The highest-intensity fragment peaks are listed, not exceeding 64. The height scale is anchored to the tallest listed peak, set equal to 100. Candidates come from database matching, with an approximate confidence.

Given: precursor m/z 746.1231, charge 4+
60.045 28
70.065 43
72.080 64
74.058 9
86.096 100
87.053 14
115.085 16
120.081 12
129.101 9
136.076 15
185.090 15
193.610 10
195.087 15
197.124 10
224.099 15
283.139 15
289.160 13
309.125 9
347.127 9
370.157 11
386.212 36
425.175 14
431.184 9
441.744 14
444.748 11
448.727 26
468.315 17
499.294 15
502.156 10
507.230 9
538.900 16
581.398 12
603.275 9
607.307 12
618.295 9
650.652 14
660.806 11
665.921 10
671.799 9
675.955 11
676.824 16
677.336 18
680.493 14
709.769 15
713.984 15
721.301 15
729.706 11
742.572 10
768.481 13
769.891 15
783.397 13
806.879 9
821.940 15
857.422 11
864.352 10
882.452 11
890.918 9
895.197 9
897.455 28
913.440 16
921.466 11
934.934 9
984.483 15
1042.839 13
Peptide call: GHNFVLNATFDDIEFSKYDGLVIPGGR
Match confidence: 60%
Close rivals: something unlisted, probability 40%
Peak identities:
60.045 28 Imm-S
70.065 43 Imm-P
72.080 64 Imm-V
74.058 9 Imm-T
86.096 100 Imm-L/I
87.053 14 none
115.085 16 none
120.081 12 Imm-F
129.101 9 none
136.076 15 Imm-Y
185.090 15 none
193.610 10 y4++
195.087 15 b2
197.124 10 none
224.099 15 none
283.139 15 none
289.160 13 y3
309.125 9 b3
347.127 9 none
370.157 11 none
386.212 36 y4
425.175 14 none
431.184 9 none
441.744 14 none
444.748 11 none
448.727 26 none
468.315 17 none
499.294 15 y5
502.156 10 none
507.230 9 none
538.900 16 none
581.398 12 none
603.275 9 none
607.307 12 none
618.295 9 none
650.652 14 none
660.806 11 none
665.921 10 none
671.799 9 none
675.955 11 none
676.824 16 none
677.336 18 none
680.493 14 none
709.769 15 none
713.984 15 none
721.301 15 none
729.706 11 none
742.572 10 none
768.481 13 none
769.891 15 none
783.397 13 none
806.879 9 none
821.940 15 none
857.422 11 none
864.352 10 none
882.452 11 none
890.918 9 none
895.197 9 none
897.455 28 none
913.440 16 none
921.466 11 none
934.934 9 none
984.483 15 none
1042.839 13 none

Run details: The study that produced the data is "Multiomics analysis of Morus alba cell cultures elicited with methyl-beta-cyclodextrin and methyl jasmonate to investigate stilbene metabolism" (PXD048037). The sample is from Morus alba. The sample: material: suspension culture cells; extract: total protein, phenol extraction, tryptic digest; time: 72 h. Digestion protease: trypsin. Instrument: 6550 iFunnel Q-TOF LC/MS (fragmentation by CID).